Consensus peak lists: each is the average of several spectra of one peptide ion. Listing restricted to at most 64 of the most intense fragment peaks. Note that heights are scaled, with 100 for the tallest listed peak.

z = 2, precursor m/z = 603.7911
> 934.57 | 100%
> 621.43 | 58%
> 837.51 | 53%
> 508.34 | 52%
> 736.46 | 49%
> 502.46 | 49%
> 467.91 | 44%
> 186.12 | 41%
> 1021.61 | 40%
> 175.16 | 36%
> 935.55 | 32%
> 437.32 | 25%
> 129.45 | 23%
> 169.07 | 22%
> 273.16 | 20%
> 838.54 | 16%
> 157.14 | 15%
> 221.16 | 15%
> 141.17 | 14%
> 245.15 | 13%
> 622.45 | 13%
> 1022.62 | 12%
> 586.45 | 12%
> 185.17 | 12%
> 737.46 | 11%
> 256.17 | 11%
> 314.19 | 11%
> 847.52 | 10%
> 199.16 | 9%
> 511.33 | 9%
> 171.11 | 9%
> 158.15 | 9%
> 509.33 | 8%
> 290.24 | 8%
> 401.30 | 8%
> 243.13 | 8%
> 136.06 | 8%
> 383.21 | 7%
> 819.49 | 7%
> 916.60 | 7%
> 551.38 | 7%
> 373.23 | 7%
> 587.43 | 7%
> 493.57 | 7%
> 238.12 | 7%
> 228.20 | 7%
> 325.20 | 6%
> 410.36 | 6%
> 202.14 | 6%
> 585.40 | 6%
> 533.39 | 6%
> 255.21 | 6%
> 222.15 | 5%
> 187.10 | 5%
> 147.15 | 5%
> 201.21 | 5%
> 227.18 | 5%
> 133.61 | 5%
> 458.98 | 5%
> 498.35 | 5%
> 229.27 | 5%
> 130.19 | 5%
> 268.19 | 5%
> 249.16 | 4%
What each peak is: {"y1 +R": 175.16, "y2 +D": 290.24, "y3 +F": 437.32, "y4 +A": 508.34, "y5 +L": 621.43, "y6 +D": 736.46, "y7 +T": 837.51, "y8 +P": 934.57, "y8 2+": 467.91, "y9 +S": 1021.61, "y9 2+": 511.33, "b2 +AN": 186.12, "b3 +S": 273.16, "b6 +PTD": 586.45, "y1-H2O": 157.14, "y7-H2O": 819.49, "y8-H2O": 916.60, "y9-H2O 2+": 502.46, "b2-NH3": 169.07, "b3-H2O": 255.21, "b3-NH3": 256.17, "a3": 245.15, "y4 isotope": 509.33, "y5 isotope": 622.45, "y6 isotope": 737.46, "y7 isotope": 838.54, "y8 isotope": 935.55, "y9 isotope": 1022.62}
Proposed peptide: ANSPTDLAFDR, high
Modifications: none
Chemical formula: C51H79N15O19
Calculated monoisotopic mass: 1205.5677 Da
Explained intensity: 74%
Order taken from the database: A1-N2

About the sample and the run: The biological material was derived from Zea mays. Fragmentation = HCD. Fragments were measured at unit resolution, so match them within 0.5 m/z.